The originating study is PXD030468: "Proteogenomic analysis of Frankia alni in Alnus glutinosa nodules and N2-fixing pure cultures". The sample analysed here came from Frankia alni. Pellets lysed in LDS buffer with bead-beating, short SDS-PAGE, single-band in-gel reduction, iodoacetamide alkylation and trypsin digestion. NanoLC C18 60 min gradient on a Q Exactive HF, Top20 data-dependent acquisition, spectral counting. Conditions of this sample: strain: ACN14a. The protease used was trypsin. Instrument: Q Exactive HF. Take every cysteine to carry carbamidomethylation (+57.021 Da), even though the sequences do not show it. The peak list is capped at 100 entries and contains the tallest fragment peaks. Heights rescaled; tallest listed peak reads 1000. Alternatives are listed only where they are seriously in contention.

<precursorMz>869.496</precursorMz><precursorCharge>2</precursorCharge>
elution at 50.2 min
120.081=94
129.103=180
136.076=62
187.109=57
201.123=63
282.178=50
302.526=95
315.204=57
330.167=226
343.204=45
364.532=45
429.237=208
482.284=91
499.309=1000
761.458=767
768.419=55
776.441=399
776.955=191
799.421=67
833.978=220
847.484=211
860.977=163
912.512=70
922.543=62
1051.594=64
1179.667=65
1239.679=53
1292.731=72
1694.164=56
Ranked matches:
1) TDIVIQEIVIDRRPA, 0.99
Molecular formula: C76H132N22O24
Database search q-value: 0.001
Species: Frankia alni
What each peak is:
- y2 +PA, 187.11
- y3 +R, 343.20
- y4 +R, 499.31
- y13²⁺, 761.46
- b3 +TDI, 330.17
- b4 +V, 429.24
- b7 +IQE, 799.42
- b8 +I, 912.51
- b11 +VID, 1239.68
- b13²⁺ +RR, 776.44
- y4-NH3, 482.28
- y8-NH3, 922.54
- y9-NH3, 1051.59
- y10-NH3, 1179.67
- y11-NH3, 1292.73
- prec-NH3²⁺, 860.98